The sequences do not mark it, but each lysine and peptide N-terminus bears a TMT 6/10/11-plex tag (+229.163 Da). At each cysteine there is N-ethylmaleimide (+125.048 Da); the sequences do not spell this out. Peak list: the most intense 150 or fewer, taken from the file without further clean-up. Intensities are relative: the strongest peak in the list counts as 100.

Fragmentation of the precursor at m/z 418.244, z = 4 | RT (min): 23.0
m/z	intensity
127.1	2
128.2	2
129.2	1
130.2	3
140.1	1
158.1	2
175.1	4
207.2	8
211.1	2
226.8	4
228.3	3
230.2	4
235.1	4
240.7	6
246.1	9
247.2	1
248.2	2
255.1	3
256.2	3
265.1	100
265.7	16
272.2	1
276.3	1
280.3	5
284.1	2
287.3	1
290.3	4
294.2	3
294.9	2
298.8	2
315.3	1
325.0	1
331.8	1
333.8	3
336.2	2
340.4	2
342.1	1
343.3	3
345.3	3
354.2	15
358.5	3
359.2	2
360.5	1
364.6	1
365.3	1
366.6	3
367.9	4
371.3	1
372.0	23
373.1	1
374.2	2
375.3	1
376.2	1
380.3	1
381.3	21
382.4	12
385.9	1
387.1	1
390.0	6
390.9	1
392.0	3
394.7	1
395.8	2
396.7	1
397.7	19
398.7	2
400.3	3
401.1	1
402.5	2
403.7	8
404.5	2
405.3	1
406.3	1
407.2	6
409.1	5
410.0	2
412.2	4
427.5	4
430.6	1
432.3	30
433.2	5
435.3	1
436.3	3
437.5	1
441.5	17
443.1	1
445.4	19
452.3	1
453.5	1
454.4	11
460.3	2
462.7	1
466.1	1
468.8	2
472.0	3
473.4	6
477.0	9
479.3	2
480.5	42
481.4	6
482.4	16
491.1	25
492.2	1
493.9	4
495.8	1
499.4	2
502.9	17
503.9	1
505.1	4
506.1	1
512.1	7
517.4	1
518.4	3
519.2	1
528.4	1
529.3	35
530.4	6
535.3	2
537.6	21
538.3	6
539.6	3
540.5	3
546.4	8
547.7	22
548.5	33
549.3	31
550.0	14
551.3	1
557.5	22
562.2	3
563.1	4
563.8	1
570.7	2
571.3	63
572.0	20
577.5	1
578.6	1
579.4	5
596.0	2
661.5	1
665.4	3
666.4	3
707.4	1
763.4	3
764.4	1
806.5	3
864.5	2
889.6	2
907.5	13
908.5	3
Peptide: LHVQVTPHPWAR
Match confidence: confident
Lower-ranked matches: none
Elemental formula: C75[13C]4H121N22[15N]O17
Calculated monoisotopic mass: 1668.9415 Da
Share of listed intensity explained: 47%
Bonds covered: 11 of 11
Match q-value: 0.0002
Source protein: Uncharacterized aarF domain-containing protein kinase 2 (Adck2, Q6NSR3)
Species: Mus musculus
Order taken from the database: none
Ions assigned: 175.1 is y_1, 246.1 is y_2, 432.3 is y_3, 529.3 is y_4, 265.1 is y_4^2+, 666.4 is y_5, 763.4 is y_6, 482.4 is y_8^2+, 546.4 is y_9^2+, 397.7 is y_10^3+, 343.3 is b_1, 480.5 is b_2, 579.4 is b_3, 354.2 is b_4^2+, 806.5 is b_5, 403.7 is b_5^2+, 907.5 is b_6, 454.4 is b_6^2+, 502.9 is b_7^2+, 571.3 is b_8^2+, 381.3 is b_8^3+, 445.4 is b_6-H2O^2+, 433.2 is y_3 M+1, 481.4 is b_2 M+1, 530.4 is y_4 M+1, 764.4 is y_6 M+1, 908.5 is b_6 M+1

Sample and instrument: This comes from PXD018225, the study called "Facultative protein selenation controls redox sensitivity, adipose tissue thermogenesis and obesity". Species of origin: Mus musculus. The protein sample was treated with trypsin for digestion. Setup: LTQ Orbitrap Velos, CID. MS2 resolution: low (0.5 m/z tolerance).